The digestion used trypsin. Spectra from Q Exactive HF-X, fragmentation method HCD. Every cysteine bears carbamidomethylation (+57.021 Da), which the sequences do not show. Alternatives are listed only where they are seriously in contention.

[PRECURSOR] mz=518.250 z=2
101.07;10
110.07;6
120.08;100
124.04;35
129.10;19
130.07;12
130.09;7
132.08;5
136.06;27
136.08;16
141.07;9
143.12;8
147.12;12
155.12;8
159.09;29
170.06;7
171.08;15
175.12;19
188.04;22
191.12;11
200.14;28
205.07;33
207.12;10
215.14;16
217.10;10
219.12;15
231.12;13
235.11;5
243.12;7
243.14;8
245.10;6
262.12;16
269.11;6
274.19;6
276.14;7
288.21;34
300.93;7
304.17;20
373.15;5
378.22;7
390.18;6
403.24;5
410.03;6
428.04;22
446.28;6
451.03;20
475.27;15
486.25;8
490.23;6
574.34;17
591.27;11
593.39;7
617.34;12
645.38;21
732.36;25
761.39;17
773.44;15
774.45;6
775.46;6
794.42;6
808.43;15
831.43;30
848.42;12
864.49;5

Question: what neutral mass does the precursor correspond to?
1034.485 Da, i.e. (m/z − 1.00728) × 2.

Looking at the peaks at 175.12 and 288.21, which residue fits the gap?
A residue mass of 113.08, that of leucine or isoleucine (L/I), matches the observed gap of 113.09.

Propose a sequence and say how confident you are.
* GM(+15.99)VDVDDLR (very strong)

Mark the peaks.
141.07 (b2-CH4SO) | 175.12 (y1) | 205.07 (b2) | 276.14 (a3) | 288.21 (y2) | 403.24 (y3) | 486.25 (p-CH4SO++) | 617.34 (y5) | 732.36 (y6) | 831.43 (y7)

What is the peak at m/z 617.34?
Identity of m/z 617.34: y5 - the last 5 residues (VDDLR), charge 1+.